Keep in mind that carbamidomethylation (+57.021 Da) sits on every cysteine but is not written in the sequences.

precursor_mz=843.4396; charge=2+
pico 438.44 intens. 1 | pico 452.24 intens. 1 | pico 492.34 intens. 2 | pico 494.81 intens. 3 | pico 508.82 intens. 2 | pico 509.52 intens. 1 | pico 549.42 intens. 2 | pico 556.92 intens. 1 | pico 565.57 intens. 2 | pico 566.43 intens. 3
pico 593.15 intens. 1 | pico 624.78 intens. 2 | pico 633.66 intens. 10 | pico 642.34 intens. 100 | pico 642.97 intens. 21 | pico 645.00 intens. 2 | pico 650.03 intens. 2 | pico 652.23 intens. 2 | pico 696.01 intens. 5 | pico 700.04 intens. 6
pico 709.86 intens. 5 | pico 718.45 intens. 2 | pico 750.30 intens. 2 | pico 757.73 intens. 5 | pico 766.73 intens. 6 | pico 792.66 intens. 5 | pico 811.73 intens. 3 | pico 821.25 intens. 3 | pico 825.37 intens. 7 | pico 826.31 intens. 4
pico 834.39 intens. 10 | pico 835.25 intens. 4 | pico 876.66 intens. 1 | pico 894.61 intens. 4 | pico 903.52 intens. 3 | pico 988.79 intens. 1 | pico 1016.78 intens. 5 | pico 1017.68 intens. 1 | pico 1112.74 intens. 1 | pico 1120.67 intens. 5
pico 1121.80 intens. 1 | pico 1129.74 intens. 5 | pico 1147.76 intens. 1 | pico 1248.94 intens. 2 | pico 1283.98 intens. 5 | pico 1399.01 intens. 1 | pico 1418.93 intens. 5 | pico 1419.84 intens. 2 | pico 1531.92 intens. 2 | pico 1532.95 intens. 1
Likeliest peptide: WTDPNNR(+10.01)PEQGLLK(+8.01), 99%
Mods: a heavy SILAC label on R7 and a heavy SILAC label on K14
Formula: C61[13C]12H114N16[15N]6O23
Theoretical neutral mass: 1684.8652 Da
Mass error: -0.3 ppm
Bonds covered: 7 of 13
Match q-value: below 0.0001
Protein: 3-isopropylmalate dehydrogenase (leuB, P65100)
Observed mass: 1684.865 Da
Order taken from the database: W1-T2, P4-R7, P8-E9, G11-L12
Fragment matches: {"566.43": "y5", "633.66": "y11-H2O++", "642.34": "y11++", "700.04": "y12++", "766.73": "b13++", "792.66": "y7", "834.39": "parent-H2O++", "894.61": "b7", "1120.67": "b9", "1121.80": "b9 13C", "1248.94": "b10", "1283.98": "y11", "1418.93": "b12", "1419.84": "b12 13C", "1531.92": "b13", "1532.95": "b13 13C"}

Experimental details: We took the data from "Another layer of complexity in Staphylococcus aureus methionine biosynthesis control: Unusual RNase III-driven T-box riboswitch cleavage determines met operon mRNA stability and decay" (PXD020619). This one is from Staphylococcus aureus subsp. aureus str. Newman. Recorded for this sample: strain: Newman; material: cells; medium: chemically defined medium without methionine; treatment: methionine addition after methionine deprivation; dose: 10 mM methionine. Protein cleavage by trypsin. Fragment tolerance: 0.5 m/z.